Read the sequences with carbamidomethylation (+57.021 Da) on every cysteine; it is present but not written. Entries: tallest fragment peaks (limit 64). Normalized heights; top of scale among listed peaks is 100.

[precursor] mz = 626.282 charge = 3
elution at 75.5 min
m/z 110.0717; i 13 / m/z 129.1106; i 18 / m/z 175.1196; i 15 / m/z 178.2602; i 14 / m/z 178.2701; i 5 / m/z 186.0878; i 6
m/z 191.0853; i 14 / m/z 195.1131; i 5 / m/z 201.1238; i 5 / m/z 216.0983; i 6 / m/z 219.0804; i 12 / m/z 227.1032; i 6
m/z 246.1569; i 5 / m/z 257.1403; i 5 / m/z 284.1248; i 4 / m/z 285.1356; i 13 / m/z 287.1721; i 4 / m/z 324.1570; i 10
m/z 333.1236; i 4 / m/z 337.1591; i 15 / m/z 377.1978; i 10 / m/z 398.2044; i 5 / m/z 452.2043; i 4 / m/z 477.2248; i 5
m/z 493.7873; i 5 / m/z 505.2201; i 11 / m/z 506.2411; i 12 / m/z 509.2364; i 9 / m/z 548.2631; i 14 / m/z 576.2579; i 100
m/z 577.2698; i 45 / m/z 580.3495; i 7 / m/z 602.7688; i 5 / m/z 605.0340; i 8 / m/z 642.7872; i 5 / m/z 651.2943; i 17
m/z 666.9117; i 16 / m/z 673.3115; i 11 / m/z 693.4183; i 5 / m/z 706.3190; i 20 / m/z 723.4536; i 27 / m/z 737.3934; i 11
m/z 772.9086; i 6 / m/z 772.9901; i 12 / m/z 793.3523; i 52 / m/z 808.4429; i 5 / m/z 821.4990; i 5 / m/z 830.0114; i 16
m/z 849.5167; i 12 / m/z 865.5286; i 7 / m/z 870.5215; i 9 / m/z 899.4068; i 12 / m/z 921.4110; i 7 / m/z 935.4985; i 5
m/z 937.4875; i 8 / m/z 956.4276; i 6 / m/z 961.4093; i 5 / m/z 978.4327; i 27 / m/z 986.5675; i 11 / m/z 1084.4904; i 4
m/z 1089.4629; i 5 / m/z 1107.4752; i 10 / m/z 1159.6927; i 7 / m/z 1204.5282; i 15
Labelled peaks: y1 = 175.12; y2 = 246.16; y3 = 377.20; y4 = 506.24; y6 = 706.32; y7 = 793.35; y8 = 921.41; y9 = 978.43; y10 = 1107.48; y11 = 1204.53; y11²⁺ = 602.77; y12²⁺ = 651.29; b2 = 285.14; b4 = 505.22; b5 = 576.26; b6 = 673.31; b6²⁺ = 337.16; b8 = 899.41; b9 = 956.43; b10 = 1084.49; y8-H2O²⁺ = 452.20; y9-NH3 = 961.41; y10-H2O = 1089.46; y12-NH3²⁺ = 642.79; a2 = 257.14; a4 = 477.22; a5 = 548.26; int. GQ = 186.09; int. PP = 195.11; int. QS = 216.10; int. PE = 227.10; int. PEG = 284.12; int. PPE = 324.16; int. PPEGQ = 509.24; Imm-H = 110.07
Putative IDs:
1. HFGYAPPEGQSEAEMAR (prob. 99%)
Modified residues: none
Backbone bonds with an ion: 13 of 16
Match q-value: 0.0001
Measured neutral mass: 1875.824 Da
Stretches of unproven order: H1-F2, G3-Y4, E12-A13

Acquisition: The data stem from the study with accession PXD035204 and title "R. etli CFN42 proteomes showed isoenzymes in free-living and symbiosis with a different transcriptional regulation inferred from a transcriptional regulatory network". The material is from Rhizobium etli CFN 42. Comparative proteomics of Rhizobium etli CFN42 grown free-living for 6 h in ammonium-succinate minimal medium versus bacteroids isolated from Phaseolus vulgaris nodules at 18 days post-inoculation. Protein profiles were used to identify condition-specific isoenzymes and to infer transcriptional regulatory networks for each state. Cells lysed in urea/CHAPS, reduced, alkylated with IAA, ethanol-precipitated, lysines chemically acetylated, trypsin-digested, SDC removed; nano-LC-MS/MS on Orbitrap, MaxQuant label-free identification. Experimental condition: strain: CFN42; material: free-living cells; setting: free-living culture; time: 6 h growth; medium: minimal medium with ammonium chloride and succinate. Digestion: trypsin. Recorded with HCD fragmentation (instrument: LTQ).